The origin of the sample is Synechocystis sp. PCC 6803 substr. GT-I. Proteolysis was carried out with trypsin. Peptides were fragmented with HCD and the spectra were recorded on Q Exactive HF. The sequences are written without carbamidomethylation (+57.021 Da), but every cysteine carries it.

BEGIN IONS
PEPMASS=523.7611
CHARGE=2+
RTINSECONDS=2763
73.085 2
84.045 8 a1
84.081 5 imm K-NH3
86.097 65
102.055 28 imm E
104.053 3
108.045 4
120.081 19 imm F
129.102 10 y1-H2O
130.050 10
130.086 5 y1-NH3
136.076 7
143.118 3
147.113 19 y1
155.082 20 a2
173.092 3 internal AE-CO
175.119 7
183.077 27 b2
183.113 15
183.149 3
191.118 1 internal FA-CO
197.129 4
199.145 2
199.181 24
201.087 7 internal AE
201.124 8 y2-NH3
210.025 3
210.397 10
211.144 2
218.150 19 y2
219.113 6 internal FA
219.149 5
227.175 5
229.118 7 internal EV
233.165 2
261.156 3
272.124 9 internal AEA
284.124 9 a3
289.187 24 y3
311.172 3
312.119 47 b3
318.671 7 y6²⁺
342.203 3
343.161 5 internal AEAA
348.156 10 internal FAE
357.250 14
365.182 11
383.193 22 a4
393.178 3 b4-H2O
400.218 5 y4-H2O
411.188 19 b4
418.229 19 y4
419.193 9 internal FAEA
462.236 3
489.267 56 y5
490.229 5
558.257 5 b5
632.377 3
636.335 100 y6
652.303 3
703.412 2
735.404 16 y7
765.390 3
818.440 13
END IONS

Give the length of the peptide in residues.
10 residues long.

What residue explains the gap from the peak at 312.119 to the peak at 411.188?
Observed 99.069, residue mass 99.068, matched to valine (V).

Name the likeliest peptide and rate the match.
(pyro)-QAEVFAEAAK
How sure: high

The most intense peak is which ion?
You are looking at y6 at m/z 636.335, which corresponds to the last 6 residues (FAEAAK), charge 1+.

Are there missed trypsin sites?
Zero missed sites.

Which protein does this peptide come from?
Signal recognition particle receptor FtsY (ftsY, P73930), residues 439 to 448.

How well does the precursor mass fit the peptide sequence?
The deviation from the calculated m/z of 523.7613 is -0.4 ppm.